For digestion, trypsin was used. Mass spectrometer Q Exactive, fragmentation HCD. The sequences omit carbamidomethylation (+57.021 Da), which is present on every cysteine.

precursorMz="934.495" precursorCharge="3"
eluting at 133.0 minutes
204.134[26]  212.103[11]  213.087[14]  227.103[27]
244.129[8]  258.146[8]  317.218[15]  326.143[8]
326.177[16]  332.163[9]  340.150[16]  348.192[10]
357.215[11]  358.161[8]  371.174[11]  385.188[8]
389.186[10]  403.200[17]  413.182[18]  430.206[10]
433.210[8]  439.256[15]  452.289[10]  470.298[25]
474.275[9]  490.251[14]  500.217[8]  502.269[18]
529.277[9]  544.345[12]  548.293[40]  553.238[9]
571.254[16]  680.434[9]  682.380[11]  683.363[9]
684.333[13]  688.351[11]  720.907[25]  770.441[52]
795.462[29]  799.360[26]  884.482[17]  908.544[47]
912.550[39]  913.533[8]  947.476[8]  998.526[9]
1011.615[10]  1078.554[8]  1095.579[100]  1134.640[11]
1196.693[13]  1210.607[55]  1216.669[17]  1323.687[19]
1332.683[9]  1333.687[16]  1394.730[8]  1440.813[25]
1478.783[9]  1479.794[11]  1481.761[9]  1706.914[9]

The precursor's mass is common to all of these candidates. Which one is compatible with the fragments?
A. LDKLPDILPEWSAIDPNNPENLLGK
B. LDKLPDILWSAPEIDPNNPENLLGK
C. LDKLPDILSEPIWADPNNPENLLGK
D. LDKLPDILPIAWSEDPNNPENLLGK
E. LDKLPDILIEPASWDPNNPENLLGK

Answer A: LDKLPDILPEWSAIDPNNPENLLGK.

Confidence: 99%
Peaks accounted for: 204.13 is y2, 317.22 is y3, 544.35 is y5, 770.44 is y7, 884.48 is y8, 998.53 is y9, 1095.58 is y10, 548.29 is y10++, 1210.61 is y11, 1323.69 is y12, 1394.73 is y13, 1481.76 is y14, 947.48 is y17++, 357.22 is b3, 470.30 is b4, 682.38 is b6, 795.46 is b7, 908.54 is b8, 1134.64 is b10, 1478.78 is b13, 1706.91 is b15, 1078.55 is y10-NH3, 452.29 is b4-H2O, 212.10 is int(PN), 213.09 is int(PD), 227.10 is int(PE), 244.13 is int(DK), 413.18 is int(PEW), 439.26 is int(LPDI), 500.22 is int(PEWS), 571.25 is int(PEWSA), 684.33 is int(PEWSAI), 1479.79 is b13 M+1
Probably mixed in: EIDAPFGQVPLLVIDDK, 2+, precursor 935.00. Ions: 358.16 is b3, 490.25 is y4, 1011.62 is y9, 1196.69 is y11, 1440.81 is y13